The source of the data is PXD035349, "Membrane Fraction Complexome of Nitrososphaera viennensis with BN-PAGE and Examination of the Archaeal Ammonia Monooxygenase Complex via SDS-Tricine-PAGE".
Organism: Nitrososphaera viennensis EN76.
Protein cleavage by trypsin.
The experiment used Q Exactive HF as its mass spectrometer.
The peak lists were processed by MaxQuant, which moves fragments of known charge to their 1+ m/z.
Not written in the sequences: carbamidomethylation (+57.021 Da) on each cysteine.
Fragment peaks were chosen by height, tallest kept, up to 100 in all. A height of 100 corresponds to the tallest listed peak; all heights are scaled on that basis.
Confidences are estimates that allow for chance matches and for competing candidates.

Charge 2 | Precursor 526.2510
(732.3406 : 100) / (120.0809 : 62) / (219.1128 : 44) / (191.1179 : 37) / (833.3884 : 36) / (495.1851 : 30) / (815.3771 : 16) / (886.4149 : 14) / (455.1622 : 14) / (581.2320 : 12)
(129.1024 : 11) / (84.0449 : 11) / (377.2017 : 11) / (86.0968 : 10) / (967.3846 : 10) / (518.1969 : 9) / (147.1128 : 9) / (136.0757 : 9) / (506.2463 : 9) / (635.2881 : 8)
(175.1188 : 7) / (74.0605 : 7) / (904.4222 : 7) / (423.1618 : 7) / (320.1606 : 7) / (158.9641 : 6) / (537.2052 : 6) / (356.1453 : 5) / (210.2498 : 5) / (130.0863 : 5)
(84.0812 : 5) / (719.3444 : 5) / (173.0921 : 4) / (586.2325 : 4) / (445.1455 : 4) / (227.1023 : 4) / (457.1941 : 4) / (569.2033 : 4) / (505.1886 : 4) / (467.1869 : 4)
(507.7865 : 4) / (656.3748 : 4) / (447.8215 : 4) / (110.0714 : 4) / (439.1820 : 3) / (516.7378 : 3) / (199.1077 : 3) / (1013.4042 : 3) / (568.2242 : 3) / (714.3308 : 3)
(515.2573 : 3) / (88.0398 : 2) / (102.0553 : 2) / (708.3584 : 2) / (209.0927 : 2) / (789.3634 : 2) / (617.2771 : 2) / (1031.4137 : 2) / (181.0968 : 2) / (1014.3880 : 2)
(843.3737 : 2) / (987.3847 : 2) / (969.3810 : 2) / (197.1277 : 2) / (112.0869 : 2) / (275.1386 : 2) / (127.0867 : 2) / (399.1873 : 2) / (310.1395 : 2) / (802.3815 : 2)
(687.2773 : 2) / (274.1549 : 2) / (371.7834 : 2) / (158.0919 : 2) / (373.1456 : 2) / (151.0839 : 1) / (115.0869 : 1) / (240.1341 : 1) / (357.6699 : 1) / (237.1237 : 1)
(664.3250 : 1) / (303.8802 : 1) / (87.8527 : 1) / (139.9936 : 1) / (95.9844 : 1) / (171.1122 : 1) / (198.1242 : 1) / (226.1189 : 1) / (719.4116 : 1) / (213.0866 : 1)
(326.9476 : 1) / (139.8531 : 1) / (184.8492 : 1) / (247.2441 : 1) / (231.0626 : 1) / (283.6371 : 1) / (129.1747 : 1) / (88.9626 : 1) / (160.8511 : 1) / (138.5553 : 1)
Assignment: FATPEETEK, probability 99%
PTMs: none
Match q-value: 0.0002
Neutral mass: 1050.487 Da
Ions assigned: 147.11 y1, 377.20 y3, 506.25 y4, 635.29 y5, 732.34 y6, 833.39 y7, 904.42 y8, 219.11 b2, 320.16 b3, 129.10 y1-H2O, 130.09 y1-NH3, 617.28 y5-H2O, 714.33 y6-H2O, 357.67 y6-H2O^2, 815.38 y7-H2O, 886.41 y8-H2O, 191.12 a2, 171.11 internal TP-CO, 173.09 internal AT, 181.10 internal TP-H2O, 199.11 internal TP, 209.09 internal PE-H2O, 227.10 internal PE, 356.15 internal PEE, 399.19 internal ATPE, 457.19 internal TPEE, 586.23 internal PEETE, 74.06 immonium T, 84.04 immonium E-H2O, 84.08 immonium K-NH3, 102.06 immonium E, 120.08 immonium F